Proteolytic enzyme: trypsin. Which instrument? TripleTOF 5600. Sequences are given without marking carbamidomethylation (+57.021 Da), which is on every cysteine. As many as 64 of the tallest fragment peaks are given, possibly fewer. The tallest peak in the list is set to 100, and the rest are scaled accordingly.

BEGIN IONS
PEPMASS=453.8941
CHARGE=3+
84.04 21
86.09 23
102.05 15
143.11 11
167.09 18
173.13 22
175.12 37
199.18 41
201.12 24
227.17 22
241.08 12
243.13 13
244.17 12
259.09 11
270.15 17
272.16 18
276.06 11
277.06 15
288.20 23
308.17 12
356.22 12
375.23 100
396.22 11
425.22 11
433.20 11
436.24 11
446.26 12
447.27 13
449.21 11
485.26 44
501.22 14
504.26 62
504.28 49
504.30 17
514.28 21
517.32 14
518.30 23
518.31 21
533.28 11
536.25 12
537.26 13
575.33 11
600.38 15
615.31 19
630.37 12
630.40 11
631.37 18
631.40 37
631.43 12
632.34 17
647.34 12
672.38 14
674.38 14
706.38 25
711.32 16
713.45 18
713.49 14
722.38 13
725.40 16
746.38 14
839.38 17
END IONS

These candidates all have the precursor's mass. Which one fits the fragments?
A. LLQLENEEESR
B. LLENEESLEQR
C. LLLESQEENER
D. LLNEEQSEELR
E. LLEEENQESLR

The answer is E, LLEEENQESLR.

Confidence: 99%
Fragment matches:
175.12  y1
288.20  y2
375.23  y3
504.28  y4
632.34  y5
746.38  y6
356.22  b3
485.26  b4
615.31  y5-NH3
711.32  b6-NH3
839.38  b7-NH3